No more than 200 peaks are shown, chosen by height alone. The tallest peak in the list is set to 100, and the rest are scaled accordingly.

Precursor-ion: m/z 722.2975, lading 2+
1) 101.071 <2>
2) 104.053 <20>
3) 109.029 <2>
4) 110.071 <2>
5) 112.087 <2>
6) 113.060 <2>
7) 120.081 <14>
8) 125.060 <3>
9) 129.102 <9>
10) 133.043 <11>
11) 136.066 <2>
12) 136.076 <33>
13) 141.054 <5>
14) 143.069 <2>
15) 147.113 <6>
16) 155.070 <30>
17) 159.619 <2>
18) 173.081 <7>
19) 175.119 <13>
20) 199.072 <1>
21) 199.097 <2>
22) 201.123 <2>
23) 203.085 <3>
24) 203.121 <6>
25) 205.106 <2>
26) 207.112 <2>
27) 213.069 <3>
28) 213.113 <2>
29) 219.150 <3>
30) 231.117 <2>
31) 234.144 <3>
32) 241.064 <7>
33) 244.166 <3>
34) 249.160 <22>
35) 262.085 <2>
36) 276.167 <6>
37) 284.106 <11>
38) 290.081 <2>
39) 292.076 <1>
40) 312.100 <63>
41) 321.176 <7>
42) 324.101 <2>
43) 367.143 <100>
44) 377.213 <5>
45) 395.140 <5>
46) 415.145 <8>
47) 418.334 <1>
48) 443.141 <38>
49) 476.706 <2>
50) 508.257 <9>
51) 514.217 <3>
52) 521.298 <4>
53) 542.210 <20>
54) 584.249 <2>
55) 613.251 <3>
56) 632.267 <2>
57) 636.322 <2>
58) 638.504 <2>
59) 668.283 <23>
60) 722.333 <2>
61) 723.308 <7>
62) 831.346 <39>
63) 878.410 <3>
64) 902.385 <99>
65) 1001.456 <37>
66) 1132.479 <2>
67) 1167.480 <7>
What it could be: {"C[+39.9949]PAMVAYC[+57.0215]MTTR": "favoured, 75%", "anything else": "outside chance, 25%"}
Measured neutral mass: 1442.580 Da
Labelled peaks: y1 +R 175.119, y2 +T 276.167, y3 +T 377.213, y4 +M 508.257, y5 +C[+57.0215] 668.283, y6 +Y 831.346, y7 +A 902.385, y8 +V 1001.456, y9 +M 1132.479, b2 +C[+39.9949]P 241.064, b3 +A 312.100, b4 +M 443.141, b5 +V 542.210, b6 +A 613.251, a2 213.069, a3 284.106, a4 415.145, a5 514.217, int(AM) 203.085, int(MV-CO) 203.121, int(MV) 231.117, int(C[+57.0215]M) 292.076, int(YC[+57.0215]) 324.101, int(AYC[+57.0215]) 395.140, M immonium 104.053, R-NH3 immonium 112.087, C(cam) immonium 133.043, Y immonium 136.076

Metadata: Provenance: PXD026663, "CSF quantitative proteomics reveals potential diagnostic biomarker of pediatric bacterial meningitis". Organism(s): Homo sapiens. Label-free proteomics of cerebrospinal fluid from children with bacterial meningitis, viral meningitis and non-infected hospital controls. The aim is to find proteins that distinguish bacterial meningitis from the other groups as diagnostic biomarkers. The proteins were cleaved with trypsin. Run on Q Exactive. Note that fragments of known charge are reported as if singly charged.